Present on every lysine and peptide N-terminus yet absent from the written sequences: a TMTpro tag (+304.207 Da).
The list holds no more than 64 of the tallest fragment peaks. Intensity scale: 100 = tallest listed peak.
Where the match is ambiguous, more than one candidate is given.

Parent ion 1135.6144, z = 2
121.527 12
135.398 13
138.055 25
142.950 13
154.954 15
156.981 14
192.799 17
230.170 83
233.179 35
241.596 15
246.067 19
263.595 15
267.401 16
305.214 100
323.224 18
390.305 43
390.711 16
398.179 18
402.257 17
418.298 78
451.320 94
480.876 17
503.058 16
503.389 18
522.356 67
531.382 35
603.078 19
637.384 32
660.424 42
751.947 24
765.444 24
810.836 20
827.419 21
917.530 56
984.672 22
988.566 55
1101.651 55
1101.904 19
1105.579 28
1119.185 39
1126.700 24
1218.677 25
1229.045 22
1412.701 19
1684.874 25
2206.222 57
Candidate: LLEQEALM(+15.99)EQQDAK - high
Modifications: oxidation on M8 | Theoretical neutral mass: 2269.2121 Da | Precursor error: +0.9 ppm | Matched intensity: 52% | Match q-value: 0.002 | Source protein: Formin-like protein 2 (Fmnl2, A2APV2) | Neutral mass: 2269.214 Da
What each peak is: cleaved tag 305.214 | a(1) 390.305 | b(1) 418.298 | y(1) 451.320 | a(2) 503.389 | y(2) 522.356 | b(2) 531.382 | y(3) 637.384 | b(3) 660.424 | y(4) 765.444 | b(5) 917.530 | b(6) 988.566 | b(7) 1101.651 | y(7)-CH4SO 1105.579 | b(12)-CH4SO 1684.874

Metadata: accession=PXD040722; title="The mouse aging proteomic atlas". The biological source of the sample is Mus musculus. Sample details: strain: C57BL/6J; genotype: wild type; mixed in run: ages 6, 15, 24 and 30 months. enzyme=trypsin. Source instrument: Orbitrap Fusion Lumos.